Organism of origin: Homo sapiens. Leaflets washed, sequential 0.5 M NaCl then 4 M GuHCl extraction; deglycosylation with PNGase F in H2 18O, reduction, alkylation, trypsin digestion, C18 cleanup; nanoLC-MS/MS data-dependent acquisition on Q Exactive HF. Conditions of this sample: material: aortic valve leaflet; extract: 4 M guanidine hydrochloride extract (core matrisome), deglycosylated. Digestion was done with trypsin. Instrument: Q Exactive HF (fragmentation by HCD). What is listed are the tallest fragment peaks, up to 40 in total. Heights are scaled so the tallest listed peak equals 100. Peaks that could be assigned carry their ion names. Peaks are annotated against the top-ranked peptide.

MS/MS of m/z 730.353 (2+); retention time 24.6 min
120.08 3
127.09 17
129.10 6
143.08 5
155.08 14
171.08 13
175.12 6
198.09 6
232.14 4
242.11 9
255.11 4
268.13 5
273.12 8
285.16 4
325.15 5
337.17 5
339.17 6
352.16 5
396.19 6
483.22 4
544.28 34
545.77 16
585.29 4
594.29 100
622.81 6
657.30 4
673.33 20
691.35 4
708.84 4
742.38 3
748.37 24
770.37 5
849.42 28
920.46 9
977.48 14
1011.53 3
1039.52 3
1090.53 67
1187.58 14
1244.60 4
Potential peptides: none found